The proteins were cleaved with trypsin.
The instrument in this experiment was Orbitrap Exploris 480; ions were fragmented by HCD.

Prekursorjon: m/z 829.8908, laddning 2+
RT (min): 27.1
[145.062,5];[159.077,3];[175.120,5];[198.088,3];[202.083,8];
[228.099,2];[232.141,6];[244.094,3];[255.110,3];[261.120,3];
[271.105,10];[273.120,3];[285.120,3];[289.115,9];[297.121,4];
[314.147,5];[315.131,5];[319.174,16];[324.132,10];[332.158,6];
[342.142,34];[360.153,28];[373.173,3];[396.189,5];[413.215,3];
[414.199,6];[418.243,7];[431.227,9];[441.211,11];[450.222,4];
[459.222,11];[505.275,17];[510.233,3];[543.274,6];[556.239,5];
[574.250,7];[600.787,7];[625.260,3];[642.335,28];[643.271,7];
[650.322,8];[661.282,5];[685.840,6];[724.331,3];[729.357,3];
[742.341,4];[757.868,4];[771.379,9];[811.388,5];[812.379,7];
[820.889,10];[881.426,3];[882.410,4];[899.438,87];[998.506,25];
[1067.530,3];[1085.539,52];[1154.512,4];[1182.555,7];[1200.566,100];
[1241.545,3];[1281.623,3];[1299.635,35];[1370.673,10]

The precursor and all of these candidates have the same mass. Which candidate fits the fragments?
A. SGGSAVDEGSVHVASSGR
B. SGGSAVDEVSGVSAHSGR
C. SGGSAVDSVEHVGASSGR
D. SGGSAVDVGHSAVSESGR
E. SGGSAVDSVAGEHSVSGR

E, peptide SGGSAVDSVAGEHSVSGR.

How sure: 0.99
Peak annotations:
145.062 b2
159.077 int SA
175.120 y1
202.083 b3
232.141 y2
261.120 a4
271.105 b4-H2O
273.120 int GGSA
289.115 b4
319.174 y3
324.132 int GEH
332.158 a5
342.142 b5-H2O
360.153 b5
373.173 int SAVD
418.243 y4
431.227 a6
441.211 b6-H2O
450.222 y9 2+
459.222 b6
505.275 y5
543.274 y11 2+
556.239 b7-H2O
574.250 b7
600.787 y12 2+
642.335 y6
643.271 b8-H2O
650.322 y13 2+
661.282 b8
685.840 y14 2+
729.357 y15 2+
742.341 b9-H2O
757.868 y16 2+
771.379 y7
820.889 precursor-H2O 2+
881.426 y9-H2O
882.410 y9-NH3
899.438 y9
998.506 y10
1067.530 y11-H2O
1085.539 y11
1154.512 b13
1182.555 y12-H2O
1200.566 y12
1241.545 b14
1281.623 y13-H2O
1299.635 y13
1370.673 y14